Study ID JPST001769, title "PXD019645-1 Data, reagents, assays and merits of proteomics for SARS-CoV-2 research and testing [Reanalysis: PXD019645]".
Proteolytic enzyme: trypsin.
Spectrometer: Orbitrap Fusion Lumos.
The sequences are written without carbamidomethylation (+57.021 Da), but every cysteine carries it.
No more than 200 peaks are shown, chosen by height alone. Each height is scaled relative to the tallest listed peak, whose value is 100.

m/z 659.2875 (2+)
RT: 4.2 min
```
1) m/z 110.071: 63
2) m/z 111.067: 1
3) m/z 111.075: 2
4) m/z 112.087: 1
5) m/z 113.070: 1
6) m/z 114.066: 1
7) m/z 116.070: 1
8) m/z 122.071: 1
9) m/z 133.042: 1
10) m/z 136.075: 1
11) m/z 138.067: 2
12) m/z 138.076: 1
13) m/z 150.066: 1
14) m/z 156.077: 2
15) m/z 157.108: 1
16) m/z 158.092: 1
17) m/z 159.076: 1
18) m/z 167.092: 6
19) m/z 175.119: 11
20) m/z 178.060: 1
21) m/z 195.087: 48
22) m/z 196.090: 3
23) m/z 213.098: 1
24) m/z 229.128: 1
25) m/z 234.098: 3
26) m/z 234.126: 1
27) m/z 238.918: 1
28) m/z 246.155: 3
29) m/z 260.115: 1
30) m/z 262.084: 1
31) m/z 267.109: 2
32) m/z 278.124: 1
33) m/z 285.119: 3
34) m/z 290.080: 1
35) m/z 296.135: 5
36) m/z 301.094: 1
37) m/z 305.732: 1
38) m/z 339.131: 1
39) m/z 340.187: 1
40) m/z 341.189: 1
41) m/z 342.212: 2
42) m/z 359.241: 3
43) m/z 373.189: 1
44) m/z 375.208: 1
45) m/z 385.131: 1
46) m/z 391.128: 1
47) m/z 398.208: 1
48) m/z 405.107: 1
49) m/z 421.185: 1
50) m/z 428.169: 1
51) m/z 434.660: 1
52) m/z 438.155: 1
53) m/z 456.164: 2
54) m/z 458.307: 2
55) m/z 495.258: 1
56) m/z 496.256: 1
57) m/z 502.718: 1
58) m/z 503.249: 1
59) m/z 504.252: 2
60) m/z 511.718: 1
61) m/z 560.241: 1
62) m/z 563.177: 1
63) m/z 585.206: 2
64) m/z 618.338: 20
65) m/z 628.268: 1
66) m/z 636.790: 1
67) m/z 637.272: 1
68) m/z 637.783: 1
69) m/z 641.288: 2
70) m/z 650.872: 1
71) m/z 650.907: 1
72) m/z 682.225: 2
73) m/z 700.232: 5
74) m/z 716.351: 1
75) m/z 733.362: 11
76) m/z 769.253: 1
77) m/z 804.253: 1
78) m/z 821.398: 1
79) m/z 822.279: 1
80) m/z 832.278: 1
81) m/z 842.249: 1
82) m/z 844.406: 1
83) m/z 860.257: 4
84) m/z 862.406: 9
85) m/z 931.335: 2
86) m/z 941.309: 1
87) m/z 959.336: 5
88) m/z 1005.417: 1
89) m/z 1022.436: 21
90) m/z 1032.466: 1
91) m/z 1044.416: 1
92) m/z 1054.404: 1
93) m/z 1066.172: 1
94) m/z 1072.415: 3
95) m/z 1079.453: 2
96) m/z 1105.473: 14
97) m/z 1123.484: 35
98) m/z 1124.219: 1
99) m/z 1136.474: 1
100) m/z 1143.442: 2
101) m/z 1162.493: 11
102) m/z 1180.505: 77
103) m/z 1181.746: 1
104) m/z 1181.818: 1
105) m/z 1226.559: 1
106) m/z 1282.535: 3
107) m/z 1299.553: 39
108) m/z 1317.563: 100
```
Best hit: HGTCEDCVLAR
Certainty: 99%
Modifications: only the fixed ones; Precursor mass error: +0.2 ppm; Matched intensity: 84%; Cleavages seen: 10 of 10; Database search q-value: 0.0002; Precursor neutral mass: 1316.560 Da
Peak assignments: 110.071 (Imm-H); 111.075 (Imm-H isotope); 112.087 (Imm-R-NH3); 133.042 (Imm-C(cam)); 157.108 (y1-H2O); 158.092 (y1-NH3); 159.076 (internal GT); 167.092 (a2); 175.119 (y1); 195.087 (b2); 196.090 (b2 isotope); 229.128 (y2-NH3); 246.155 (y2); 262.084 (internal TC); 278.124 (b3-H2O); 290.080 (internal CE); 296.135 (b3); 342.212 (y3-NH3); 359.241 (y3); 373.189 (internal CVL); 391.128 (internal TCE); 405.107 (internal CED); 428.169 (a4); 438.155 (b4-H2O); 456.164 (b4); 458.307 (y4); 502.718 (y8-H2O^2+); 511.718 (y8^2+); 585.206 (b5); 618.338 (y5); 682.225 (b6-H2O); 700.232 (b6); 733.362 (y6); 842.249 (b7-H2O); 860.257 (b7); 862.406 (y7); 931.335 (a8); 959.336 (b8); 1005.417 (y8-NH3); 1022.436 (y8); 1044.416 (a9); 1054.404 (b9-H2O); 1072.415 (b9); 1105.473 (y9-H2O); 1123.484 (y9); 1143.442 (b10); 1162.493 (y10-H2O); 1180.505 (y10); 1317.563 (p)